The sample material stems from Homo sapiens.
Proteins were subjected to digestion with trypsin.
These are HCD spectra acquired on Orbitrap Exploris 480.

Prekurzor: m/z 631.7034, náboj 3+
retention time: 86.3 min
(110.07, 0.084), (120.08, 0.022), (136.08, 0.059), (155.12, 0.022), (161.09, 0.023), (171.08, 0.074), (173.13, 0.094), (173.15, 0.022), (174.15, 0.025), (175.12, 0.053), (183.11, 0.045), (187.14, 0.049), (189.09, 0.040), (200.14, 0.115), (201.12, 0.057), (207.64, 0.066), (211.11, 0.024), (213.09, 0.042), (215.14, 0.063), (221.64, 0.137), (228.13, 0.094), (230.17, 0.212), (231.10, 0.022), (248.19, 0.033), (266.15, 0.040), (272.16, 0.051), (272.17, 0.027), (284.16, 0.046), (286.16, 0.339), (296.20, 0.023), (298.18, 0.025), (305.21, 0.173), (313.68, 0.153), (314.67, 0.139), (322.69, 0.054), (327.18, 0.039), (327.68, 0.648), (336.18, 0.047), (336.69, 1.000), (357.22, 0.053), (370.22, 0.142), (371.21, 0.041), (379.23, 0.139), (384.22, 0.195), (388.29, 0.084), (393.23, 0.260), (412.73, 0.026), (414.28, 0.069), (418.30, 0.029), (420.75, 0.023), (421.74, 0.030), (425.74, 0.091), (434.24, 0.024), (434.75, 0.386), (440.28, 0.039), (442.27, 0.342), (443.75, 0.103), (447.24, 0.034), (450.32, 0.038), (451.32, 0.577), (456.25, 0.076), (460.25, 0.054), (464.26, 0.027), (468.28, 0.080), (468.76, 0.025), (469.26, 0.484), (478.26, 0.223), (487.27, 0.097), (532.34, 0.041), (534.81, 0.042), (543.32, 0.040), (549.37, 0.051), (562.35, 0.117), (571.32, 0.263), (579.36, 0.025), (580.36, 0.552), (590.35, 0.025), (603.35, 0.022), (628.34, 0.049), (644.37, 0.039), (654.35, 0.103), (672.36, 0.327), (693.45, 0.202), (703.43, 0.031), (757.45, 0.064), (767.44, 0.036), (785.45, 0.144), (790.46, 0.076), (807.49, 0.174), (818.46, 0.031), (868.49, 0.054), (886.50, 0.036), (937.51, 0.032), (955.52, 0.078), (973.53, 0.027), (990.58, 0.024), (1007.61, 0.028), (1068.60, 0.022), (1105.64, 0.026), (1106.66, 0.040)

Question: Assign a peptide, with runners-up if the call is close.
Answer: [TMTpro]-HETLTSLNLEK[TMTpro]
ID confidence: 99%
Also possible: none

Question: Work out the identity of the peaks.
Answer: {"b3^2": 336.69, "b3-18^2": 327.68, "y1": 451.32, "y2": 580.36, "b5-18^2": 434.75, "b1": 442.27, "b2^2": 286.16, "b3": 672.36, "b2": 571.32, "b4^2": 393.23, "b6-18^2": 478.26, "y3": 693.45, "b4-18^2": 384.22, "y4": 807.49, "cleaved tag": 305.21, "b4": 785.45, "b1^2": 221.64, "y2-18": 562.35, "LN-28 internal": 200.14, "b5^2": 443.75, "b3-18": 654.35, "b6^2": 487.27, "LN internal": 228.13, "SL-28 internal": 173.13, "immonium H": 110.07, "b6-18": 955.52, "y4-17": 790.46, "TS-18 internal": 171.08, "a1": 414.28, "a4": 757.45, "TL internal": 215.14, "SL internal": 201.12, "b5-18": 868.49, "TL-28 internal": 187.14, "SL-18 internal": 183.11, "b7-18^2": 534.81, "ET-18 internal": 213.09, "a2": 543.32, "TS internal": 189.09, "a3": 644.37, "b4-18": 767.44, "b5": 886.50, "y6": 1007.61, "b6": 973.53, "y6-17": 990.58, "TS-28 internal": 161.09, "ET internal": 231.10, "b7-18": 1068.60}

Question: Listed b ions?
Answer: b1, b2, b3, b4, b5 and b6.

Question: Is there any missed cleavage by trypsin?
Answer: None present.